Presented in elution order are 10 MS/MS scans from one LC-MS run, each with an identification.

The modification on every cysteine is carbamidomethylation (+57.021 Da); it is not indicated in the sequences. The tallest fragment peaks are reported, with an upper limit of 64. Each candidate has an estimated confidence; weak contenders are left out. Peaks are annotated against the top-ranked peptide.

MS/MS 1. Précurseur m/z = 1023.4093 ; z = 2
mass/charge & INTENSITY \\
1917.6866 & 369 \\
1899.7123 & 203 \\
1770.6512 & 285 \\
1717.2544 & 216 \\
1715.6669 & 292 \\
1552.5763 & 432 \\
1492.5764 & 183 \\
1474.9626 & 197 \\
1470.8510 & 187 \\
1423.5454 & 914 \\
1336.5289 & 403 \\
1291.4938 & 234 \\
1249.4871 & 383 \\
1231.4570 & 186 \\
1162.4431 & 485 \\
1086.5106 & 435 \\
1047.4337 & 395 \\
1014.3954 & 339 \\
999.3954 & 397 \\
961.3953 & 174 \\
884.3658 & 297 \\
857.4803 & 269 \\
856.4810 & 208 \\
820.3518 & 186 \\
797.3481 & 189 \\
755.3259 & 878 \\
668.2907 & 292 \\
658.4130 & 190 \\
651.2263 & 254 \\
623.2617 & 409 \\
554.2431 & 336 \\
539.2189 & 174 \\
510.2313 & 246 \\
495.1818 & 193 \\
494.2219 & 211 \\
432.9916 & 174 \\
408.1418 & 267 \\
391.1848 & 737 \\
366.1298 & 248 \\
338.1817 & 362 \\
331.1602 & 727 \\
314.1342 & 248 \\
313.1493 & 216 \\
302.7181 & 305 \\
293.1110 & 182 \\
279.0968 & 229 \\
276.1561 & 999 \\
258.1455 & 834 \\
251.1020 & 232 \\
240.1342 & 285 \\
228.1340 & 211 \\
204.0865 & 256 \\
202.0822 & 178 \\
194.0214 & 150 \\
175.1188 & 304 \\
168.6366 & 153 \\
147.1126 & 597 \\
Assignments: y1+ (147.1126), internal-SN (202.0822), internal-DY-CO (251.1020), y2-H2O+ (258.1455), y2+ (276.1561), internal-DY (279.0968), internal-YE (293.1110), b3-H2O+ (313.1493), b3-NH3+ (314.1342), b3+ (331.1602), internal-SDY (366.1298), y3+ (391.1848), internal-DYE (408.1418), b4+ (494.2219), y4+ (554.2431), b5+ (623.2617), y5+ (668.2907), y6+ (755.3259), b8+ (884.3658), b9+ (999.3954), p-H2O++ (1014.3954), y8+ (1047.4337), b10+ (1162.4431), y10-H2O+ (1231.4570), y10+ (1249.4871), b11+ (1291.4938), y11+ (1336.5289), y12+ (1423.5454), b13+ (1492.5764), y13+ (1552.5763), y14+ (1715.6669), b15+ (1770.6512), b16+ (1899.7123), y16+ (1917.6866)
Leading candidate: KSDYESSSDYESNYDEK [high]

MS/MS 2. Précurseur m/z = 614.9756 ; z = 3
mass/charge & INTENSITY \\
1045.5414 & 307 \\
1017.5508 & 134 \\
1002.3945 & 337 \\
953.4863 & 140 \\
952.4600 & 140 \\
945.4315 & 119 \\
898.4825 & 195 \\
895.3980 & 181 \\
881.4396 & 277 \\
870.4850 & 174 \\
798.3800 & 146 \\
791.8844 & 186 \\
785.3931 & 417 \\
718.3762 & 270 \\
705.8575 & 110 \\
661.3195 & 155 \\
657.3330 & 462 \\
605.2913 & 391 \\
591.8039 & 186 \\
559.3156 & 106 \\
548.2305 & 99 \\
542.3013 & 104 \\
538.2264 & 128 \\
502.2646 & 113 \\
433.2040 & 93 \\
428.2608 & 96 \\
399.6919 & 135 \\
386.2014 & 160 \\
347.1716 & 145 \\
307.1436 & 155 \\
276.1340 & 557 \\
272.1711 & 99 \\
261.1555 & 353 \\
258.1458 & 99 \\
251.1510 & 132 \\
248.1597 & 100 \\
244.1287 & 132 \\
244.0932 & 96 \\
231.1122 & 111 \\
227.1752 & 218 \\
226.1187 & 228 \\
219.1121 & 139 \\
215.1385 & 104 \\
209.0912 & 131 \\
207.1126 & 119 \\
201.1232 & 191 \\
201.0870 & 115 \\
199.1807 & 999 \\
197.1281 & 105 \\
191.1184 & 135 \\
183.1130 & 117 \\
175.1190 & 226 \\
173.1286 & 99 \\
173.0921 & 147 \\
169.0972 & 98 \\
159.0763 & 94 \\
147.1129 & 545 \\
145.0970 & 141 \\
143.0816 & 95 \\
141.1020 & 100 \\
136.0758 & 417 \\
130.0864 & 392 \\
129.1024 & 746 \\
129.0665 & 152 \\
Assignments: y1-H2O+ (129.1024), y1-NH3+ (130.0864), y1+ (147.1129), y2-NH3+ (244.1287), y2+ (261.1555), y7++ (399.6919), b4+ (428.2608), y4+ (433.2040), b6+ (542.3013), y5+ (548.2305), b11++ (591.8039), b7+ (657.3330), y6+ (661.3195), b13++ (705.8575), b8+ (785.3931), b15++ (791.8844), y7+ (798.3800), a9+ (870.4850), b9-NH3+ (881.4396), b9+ (898.4825), y8+ (945.4315), a10+ (1017.5508), b10+ (1045.5414)
Leading candidate: RTVAGGDQIFHLDGDNK [high]

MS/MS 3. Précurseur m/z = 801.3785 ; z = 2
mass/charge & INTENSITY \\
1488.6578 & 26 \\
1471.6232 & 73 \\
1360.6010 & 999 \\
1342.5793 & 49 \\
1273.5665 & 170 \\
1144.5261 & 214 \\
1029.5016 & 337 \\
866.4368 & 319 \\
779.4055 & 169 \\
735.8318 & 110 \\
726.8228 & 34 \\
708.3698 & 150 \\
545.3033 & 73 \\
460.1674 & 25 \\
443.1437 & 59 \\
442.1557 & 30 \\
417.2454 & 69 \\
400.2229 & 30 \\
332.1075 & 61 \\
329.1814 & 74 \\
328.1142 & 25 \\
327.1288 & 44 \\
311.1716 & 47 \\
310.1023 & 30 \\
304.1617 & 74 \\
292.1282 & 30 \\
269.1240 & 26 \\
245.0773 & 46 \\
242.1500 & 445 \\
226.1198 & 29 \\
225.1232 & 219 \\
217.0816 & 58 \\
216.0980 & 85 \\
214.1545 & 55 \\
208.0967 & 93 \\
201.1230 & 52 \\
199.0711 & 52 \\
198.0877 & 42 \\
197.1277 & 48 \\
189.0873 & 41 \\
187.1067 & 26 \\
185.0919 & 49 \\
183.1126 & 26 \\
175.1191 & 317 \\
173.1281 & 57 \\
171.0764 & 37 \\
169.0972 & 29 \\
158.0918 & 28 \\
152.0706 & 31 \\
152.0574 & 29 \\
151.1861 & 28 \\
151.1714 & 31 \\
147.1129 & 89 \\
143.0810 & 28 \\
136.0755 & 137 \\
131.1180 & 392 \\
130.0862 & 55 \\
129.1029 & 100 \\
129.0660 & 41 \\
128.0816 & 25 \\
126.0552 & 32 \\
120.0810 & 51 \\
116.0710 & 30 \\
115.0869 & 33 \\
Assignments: imm Y (136.0755), y1-NH3+ (158.0918), y1+ (175.1191), internal-SE-CO (189.0873), internal-QS-H2O (198.0877), internal-SE-H2O (199.0711), a2+ (214.1545), internal-QS (216.0980), internal-SE (217.0816), b2-NH3+ (225.1232), b2+ (242.1500), internal-ED (245.0773), internal-YQ (292.1282), y2+ (304.1617), b3-H2O+ (311.1716), b3+ (329.1814), internal-SED (332.1075), y3-NH3+ (400.2229), y3+ (417.2454), internal-QSED (460.1674), y4+ (545.3033), y5+ (708.3698), y12-H2O++ (735.8318), y6+ (779.4055), y7+ (866.4368), y8+ (1029.5016), y9+ (1144.5261), y10+ (1273.5665), y11-H2O+ (1342.5793), y11+ (1360.6010), y12-NH3+ (1471.6232), y12+ (1488.6578)
Leading candidate: IQSEDYSAYQIER [high]

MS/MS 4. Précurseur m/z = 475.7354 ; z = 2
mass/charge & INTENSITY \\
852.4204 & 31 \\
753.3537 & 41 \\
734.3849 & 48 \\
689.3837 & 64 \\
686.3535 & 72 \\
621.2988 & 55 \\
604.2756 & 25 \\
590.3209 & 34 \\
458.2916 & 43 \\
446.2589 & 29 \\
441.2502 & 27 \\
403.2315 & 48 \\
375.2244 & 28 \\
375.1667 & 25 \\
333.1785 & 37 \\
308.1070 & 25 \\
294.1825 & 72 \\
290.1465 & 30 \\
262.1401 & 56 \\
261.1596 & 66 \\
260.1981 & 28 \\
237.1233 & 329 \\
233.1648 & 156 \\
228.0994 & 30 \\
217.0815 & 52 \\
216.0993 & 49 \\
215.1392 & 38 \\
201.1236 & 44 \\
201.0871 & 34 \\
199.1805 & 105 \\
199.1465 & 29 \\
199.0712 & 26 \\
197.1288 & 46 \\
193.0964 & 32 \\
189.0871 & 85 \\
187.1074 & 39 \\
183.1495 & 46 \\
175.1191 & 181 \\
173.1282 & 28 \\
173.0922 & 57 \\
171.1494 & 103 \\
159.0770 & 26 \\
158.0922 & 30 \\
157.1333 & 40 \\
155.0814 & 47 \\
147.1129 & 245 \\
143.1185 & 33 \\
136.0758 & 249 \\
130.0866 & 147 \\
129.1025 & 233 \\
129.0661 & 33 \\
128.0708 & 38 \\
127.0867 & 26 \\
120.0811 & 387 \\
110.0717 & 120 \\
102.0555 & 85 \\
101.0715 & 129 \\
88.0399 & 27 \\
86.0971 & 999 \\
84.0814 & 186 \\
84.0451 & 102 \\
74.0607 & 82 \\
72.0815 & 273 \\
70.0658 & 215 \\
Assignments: a1+ (74.0607), imm K-NH3 (84.0814), imm F (120.0811), y1-H2O+ (129.1025), y1-NH3+ (130.0866), imm Y (136.0758), y1+ (147.1129), a2+ (237.1233), y2+ (294.1825), y3+ (441.2502), y6+ (686.3535)
Leading candidate: TYGTSFFK [fairly high]

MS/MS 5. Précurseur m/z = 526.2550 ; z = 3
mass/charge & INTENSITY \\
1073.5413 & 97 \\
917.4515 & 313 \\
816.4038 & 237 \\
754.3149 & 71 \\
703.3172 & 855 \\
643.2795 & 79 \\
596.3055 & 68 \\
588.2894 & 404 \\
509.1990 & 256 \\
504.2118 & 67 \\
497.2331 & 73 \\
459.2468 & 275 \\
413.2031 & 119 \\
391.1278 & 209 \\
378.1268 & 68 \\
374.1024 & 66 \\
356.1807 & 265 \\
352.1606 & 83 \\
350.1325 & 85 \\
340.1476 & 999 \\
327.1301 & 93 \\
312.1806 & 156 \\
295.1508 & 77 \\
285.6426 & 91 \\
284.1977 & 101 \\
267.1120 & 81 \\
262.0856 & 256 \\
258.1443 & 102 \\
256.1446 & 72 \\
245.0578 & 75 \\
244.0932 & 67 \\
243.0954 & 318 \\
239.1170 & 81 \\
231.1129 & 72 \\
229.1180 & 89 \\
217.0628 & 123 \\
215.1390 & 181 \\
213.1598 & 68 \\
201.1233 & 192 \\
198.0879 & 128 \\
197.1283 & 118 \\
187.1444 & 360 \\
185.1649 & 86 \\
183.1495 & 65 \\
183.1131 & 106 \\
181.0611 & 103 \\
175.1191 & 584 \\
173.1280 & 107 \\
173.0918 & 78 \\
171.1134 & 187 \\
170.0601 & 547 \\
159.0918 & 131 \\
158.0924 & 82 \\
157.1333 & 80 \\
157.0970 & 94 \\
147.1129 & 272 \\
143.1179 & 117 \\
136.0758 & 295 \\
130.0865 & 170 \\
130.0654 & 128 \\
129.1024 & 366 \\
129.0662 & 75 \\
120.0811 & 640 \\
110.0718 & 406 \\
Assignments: imm H (110.0718), imm F (120.0811), internal-GV-CO (129.1024), internal-LG-CO (143.1179), internal-GV (157.0970), y1-NH3+ (158.0924), internal-LG (171.1134), internal-VT-CO (173.1280), y1+ (175.1191), internal-VT-H2O (183.1131), internal-TI-CO (187.1444), internal-TI-H2O (197.1283), b2-CH4SO+ (198.0879), internal-VT (201.1233), internal-TI (215.1390), internal-ID (229.1180), internal-NE (244.0932), b2-NH3+ (245.0578), internal-GVT (258.1443), b2+ (262.0856), y4-H2O++ (285.6426), y2-NH3+ (295.1508), y2+ (312.1806), b3-CH4SO+ (327.1301), y5++ (352.1606), b3-NH3+ (374.1024), b3+ (391.1278), y3+ (459.2468), b5-CH4SO+ (497.2331), b4+ (504.2118), y4+ (588.2894), b6-CH4SO+ (596.3055), b6-NH3+ (643.2795), y5+ (703.3172), y6+ (816.4038), y7+ (917.4515), y9+ (1073.5413)
Leading candidate: M(+15.99)NELGVTIDEFHR [high]

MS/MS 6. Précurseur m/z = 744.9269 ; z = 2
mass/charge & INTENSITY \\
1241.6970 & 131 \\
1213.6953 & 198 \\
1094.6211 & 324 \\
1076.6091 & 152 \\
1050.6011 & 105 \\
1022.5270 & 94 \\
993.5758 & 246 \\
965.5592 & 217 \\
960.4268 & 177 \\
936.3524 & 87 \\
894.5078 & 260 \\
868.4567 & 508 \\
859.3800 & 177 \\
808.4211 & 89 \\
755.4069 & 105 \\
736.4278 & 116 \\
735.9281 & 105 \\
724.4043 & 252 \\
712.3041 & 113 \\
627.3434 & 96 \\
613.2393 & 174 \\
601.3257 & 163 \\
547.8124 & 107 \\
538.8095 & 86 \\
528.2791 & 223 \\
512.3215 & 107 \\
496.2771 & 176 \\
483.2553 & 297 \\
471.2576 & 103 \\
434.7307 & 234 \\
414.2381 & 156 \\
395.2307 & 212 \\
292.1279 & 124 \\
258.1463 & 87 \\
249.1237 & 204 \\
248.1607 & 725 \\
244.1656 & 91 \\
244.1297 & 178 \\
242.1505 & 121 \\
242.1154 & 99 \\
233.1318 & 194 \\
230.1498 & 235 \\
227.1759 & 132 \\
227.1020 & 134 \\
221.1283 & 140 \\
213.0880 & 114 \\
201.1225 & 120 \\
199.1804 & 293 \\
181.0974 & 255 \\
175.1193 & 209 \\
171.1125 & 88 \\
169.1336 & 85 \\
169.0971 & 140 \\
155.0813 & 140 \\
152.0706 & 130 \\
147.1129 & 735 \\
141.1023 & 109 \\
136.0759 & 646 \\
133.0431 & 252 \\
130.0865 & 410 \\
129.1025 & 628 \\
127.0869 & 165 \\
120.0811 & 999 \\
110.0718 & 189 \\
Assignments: imm F (120.0811), y1-H2O+ (129.1025), y1-NH3+ (130.0865), y1+ (147.1129), internal-LG (171.1125), a2+ (199.1804), internal-VT (201.1225), internal-PD (213.0880), internal-TF-CO (221.1283), b2+ (227.1759), y2-H2O+ (230.1498), y2+ (248.1607), internal-TF (249.1237), internal-GVT (258.1463), y3+ (395.2307), y4+ (496.2771), b4+ (512.3215), b10-H2O++ (538.8095), b10++ (547.8124), b6+ (724.4043), p-H2O++ (735.9281), p-H2O++ M+1 (736.4278), b8+ (894.5078), b9+ (993.5758), b10-H2O+ (1076.6091), b10+ (1094.6211), a11+ (1213.6953), b11+ (1241.6970)
Leading candidate: LIERPDLGVTFTK [high]

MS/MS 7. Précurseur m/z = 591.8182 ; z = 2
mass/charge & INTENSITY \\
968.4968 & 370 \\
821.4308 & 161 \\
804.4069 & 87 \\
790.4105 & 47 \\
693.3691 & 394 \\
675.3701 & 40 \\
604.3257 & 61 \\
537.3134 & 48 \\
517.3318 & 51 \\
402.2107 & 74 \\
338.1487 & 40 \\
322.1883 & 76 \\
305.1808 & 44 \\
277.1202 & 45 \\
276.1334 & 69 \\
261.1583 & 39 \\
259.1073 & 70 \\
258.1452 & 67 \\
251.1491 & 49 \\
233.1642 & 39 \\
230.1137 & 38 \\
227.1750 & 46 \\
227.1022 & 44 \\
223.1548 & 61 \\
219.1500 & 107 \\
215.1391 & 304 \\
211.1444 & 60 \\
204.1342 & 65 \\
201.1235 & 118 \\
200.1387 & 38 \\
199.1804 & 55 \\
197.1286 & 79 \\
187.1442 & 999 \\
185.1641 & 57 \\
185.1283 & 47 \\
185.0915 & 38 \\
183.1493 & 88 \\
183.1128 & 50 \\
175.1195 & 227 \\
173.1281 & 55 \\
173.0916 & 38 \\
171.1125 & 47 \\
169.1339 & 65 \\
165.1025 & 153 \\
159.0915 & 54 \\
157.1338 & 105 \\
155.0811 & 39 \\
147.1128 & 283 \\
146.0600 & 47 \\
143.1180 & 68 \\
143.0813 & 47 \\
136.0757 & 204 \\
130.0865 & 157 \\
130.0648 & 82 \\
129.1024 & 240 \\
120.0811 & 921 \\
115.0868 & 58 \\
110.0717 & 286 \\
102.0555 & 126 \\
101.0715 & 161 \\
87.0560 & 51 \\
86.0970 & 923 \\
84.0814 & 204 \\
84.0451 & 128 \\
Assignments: imm Q-NH3 (84.0451), imm L/I (86.0970), imm N (87.0560), imm Q (101.0715), imm F (120.0811), y1+ (175.1195), a2+ (187.1442), b2-H2O+ (197.1286), b2+ (215.1391), internal-IF-CO (233.1642), internal-IF (261.1583), internal-FQ (276.1334), y7-H2O++ (402.2107), y6+ (693.3691), y7-NH3+ (804.4069), y7+ (821.4308), y8+ (968.4968)
Leading candidate: TIFQGSNFLR [fairly high]

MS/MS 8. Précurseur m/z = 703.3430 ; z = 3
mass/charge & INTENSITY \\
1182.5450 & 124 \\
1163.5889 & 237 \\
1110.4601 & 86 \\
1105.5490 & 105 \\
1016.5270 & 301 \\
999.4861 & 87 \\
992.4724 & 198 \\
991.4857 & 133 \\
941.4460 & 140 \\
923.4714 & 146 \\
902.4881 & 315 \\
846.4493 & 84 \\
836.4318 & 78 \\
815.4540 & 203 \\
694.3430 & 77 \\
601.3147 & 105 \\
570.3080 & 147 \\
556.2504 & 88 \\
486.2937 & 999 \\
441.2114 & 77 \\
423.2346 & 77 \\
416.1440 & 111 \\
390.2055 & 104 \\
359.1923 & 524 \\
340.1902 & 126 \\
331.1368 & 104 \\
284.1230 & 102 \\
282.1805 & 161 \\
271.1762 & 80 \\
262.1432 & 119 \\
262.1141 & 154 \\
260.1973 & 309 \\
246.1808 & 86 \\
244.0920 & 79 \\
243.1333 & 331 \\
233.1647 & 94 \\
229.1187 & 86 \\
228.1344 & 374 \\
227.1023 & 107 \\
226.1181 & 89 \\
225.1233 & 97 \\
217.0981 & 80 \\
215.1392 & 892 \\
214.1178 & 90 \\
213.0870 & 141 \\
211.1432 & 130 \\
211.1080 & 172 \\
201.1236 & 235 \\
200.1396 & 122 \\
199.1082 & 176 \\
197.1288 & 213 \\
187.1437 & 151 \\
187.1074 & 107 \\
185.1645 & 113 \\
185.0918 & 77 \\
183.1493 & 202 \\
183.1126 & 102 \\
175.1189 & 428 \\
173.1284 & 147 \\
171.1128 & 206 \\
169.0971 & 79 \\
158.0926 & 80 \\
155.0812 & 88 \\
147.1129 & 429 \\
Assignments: y1+ (147.1129), y3++ (197.1288), a2+ (200.1396), b2-NH3+ (211.1080), b2+ (228.1344), y2+ (246.1808), y7+ (836.4318), y8+ (923.4714), y11+ (1182.5450)
Leading candidate: VQYDIIGHSGDSPCVSFVK [fairly high]
Likely interfering peptide: EIFNSITDPELK, 2+, precursor 703.37. Ions: b2+ (243.1333), y2+ (260.1973), b3+ (390.2055), y4+ (486.2937), y7+ (815.4540), y8+ (902.4881), y9+ (1016.5270), y10+ (1163.5889)

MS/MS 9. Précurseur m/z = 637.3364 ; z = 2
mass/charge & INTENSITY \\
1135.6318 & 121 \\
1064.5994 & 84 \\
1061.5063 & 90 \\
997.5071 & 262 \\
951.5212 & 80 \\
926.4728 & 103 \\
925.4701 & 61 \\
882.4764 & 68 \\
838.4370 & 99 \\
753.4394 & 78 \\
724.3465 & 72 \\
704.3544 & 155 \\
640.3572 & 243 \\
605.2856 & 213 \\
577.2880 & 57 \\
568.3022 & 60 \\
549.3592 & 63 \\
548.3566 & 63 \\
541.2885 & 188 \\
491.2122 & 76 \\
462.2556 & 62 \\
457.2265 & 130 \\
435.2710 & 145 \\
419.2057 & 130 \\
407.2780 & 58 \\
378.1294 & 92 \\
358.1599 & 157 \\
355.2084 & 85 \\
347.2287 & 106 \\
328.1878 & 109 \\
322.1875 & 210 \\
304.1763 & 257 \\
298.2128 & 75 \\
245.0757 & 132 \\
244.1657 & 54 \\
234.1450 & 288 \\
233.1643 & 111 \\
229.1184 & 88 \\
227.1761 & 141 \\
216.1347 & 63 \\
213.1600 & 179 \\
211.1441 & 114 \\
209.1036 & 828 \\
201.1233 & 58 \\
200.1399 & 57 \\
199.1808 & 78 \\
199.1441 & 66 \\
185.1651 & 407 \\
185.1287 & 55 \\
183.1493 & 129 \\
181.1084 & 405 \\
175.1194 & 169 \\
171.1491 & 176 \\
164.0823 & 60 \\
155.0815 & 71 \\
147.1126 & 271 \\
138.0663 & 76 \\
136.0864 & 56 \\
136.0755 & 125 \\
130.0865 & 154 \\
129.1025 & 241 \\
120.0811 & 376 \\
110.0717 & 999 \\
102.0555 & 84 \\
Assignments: imm E (102.0555), y1+ (175.1194), a2+ (185.1651), b2+ (213.1600), b3+ (328.1878), y3-CH4SO+ (355.2084), y3+ (419.2057), b4+ (457.2265), y4-CH4SO+ (541.2885), y4+ (605.2856), y5-CH4SO+ (640.3572), y5+ (704.3544), y6-CH4SO+ (753.4394), y7-CH4SO+ (882.4764), y8-CH4SO+ (997.5071), y8+ (1061.5063)
Leading candidate: VLDEIVWPM(+15.99)R [high]
Likely interfering peptide: HALIIFDDLSK, 2+, precursor 636.35. Ions: y1+ (147.1126), b2+ (209.1036), y2+ (234.1450), b3+ (322.1875), y3+ (347.2287), b4+ (435.2710), y4+ (462.2556), b5+ (548.3566), y6+ (724.3465)

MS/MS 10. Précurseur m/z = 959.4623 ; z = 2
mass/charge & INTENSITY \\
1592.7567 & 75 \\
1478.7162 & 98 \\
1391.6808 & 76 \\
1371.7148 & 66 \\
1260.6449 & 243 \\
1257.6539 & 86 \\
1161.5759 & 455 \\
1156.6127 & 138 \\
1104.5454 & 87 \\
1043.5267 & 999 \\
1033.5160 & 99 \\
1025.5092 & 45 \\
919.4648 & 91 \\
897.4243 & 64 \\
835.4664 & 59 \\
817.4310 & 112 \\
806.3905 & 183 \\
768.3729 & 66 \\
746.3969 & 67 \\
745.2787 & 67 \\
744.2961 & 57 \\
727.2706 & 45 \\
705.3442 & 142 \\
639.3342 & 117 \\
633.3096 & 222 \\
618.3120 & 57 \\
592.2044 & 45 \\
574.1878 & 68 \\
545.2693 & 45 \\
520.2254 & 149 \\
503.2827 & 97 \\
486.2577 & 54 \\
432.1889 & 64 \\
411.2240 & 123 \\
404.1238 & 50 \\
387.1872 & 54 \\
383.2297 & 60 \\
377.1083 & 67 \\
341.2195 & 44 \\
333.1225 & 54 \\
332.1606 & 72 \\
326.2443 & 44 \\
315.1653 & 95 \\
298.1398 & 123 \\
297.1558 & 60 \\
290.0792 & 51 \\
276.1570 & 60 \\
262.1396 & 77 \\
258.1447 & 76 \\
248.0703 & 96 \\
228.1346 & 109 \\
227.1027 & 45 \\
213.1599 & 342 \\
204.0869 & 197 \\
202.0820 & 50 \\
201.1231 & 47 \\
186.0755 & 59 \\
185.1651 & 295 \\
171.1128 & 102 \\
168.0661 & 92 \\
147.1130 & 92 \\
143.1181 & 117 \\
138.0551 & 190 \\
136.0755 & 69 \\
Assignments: a2+ (143.1181), y1+ (147.1130), b2+ (171.1128), b3+ (258.1447), y2+ (276.1570), internal-PEA (298.1398), y3-H2O+ (387.1872), internal-CEN (404.1238), internal-IPEA (411.2240), y4+ (520.2254), y5+ (633.3096), internal-PEAILD (639.3342), b7-H2O+ (744.2961), b7-NH3+ (745.2787), y6+ (746.3969), y7+ (817.4310), y9-H2O+ (1025.5092), y9+ (1043.5267), y10+ (1156.6127), y11+ (1257.6539), y12+ (1371.7148)
Leading candidate: GISCENTIPEAILDEEK [high]
Likely interfering peptide: VILNSMVGANITSDQLDK, 2+, precursor 959.50. Ions: b2+ (213.1599), y2+ (262.1396), b3+ (326.2443), y4+ (503.2827), y5+ (618.3120), y6+ (705.3442), y7+ (806.3905), y9+ (1033.5160), y11+ (1161.5759), y12+ (1260.6449), y13+ (1391.6808), y14+ (1478.7162), y15+ (1592.7567)

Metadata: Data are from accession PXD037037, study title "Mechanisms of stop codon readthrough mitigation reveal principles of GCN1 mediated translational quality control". The study covers Caenorhabditis elegans and Homo sapiens. Proteolysis: trypsin. The instrument was Q Exactive HF, and the fragmentation method was HCD.